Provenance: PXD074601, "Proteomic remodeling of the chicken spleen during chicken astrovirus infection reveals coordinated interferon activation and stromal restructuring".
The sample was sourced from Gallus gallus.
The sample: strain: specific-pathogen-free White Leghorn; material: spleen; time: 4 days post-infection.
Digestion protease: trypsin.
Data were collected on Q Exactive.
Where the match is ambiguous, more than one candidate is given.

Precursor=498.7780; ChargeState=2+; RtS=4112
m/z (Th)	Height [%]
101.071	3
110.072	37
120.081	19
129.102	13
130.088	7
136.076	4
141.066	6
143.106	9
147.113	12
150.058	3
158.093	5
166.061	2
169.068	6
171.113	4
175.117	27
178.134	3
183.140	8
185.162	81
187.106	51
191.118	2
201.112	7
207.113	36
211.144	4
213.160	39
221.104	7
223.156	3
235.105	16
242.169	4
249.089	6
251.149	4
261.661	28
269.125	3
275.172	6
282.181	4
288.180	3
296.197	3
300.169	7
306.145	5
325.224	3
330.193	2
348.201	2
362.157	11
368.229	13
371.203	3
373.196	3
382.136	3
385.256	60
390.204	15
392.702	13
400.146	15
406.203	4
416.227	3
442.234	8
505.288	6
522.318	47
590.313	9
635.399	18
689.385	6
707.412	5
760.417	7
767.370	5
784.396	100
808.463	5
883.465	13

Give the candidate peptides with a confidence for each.
LVC(mmts)IHPIR
Posterior probability: 99%

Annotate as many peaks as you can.
175.117 is y1+; 385.256 is y3+; 522.318 is y4+; 261.661 is y4++; 635.399 is y5+; 784.396 is y6+; 392.702 is y6++; 883.465 is y7+; 442.234 is y7++; 213.160 is b2+; 362.157 is b3+; 158.093 is y1-NH3+; 368.229 is y3-NH3+; 505.288 is y4-NH3+; 767.370 is y6-NH3+; 211.144 is int. PI; 223.156 is int. IH-CO; 251.149 is int. IH; 348.201 is int. IHP; 400.146 is int. C(mmts)IH; 110.072 is immonium H